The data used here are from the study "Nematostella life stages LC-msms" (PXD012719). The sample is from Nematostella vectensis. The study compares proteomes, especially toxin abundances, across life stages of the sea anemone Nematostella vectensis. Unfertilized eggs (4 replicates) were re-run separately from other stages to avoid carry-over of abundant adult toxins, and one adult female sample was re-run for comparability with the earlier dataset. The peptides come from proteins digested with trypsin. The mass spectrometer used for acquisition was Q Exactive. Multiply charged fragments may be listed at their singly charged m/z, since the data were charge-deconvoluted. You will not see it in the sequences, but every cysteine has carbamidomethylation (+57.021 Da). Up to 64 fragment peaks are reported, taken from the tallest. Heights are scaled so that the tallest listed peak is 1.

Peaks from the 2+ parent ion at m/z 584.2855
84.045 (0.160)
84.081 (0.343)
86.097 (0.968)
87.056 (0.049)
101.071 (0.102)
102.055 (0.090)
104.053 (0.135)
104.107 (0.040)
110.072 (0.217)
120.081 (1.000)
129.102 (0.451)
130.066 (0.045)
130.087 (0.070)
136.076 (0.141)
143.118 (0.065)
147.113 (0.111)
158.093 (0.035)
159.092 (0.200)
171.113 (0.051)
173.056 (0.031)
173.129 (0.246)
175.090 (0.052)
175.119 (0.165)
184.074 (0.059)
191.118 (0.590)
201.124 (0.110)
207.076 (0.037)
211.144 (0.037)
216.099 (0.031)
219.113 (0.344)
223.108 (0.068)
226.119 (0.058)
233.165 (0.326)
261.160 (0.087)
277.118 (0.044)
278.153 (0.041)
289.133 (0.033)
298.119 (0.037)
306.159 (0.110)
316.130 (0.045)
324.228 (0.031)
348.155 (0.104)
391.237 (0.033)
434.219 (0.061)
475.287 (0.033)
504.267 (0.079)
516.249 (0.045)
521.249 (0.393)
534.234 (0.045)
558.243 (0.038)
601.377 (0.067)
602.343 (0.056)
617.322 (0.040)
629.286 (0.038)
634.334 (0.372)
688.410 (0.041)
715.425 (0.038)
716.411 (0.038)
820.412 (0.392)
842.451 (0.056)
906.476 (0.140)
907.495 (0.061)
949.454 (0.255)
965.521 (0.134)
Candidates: {"AFEWLSQMR": "99%"}
Calculated monoisotopic mass: 1166.5543 Da | Cleavages seen: 7 of 8 | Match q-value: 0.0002 | Protein match: Dynein heavy chain, cytoplasmic (NEMVEDRAFT_v1g241316, A7RXA1) | Position in protein: 1841-1849 | Protein's organism: Nematostella vectensis | Precursor neutral mass: 1166.556 Da | Order taken from the database: A1-F2
Fragment annotation: Imm-E-H2O = 84.045, Imm-L/I = 86.097, Imm-Q = 101.071, Imm-E = 102.055, Imm-M = 104.053, Imm-F = 120.081, y1-NH3+ = 158.093, Imm-W = 159.092, internal-LS-CO = 173.129, y1+ = 175.119, a2+ = 191.118, internal-LS = 201.124, internal-SQ = 216.099, b2+ = 219.113, internal-FE = 277.118, y2-NH3+ = 289.133, internal-EW-H2O = 298.119, y2+ = 306.159, internal-EW = 316.130, b3+ = 348.155, y3+ = 434.219, internal-EWLS = 516.249, y4+ = 521.249, b4+ = 534.234, y5+ = 634.334, y6+ = 820.412, y7+ = 949.454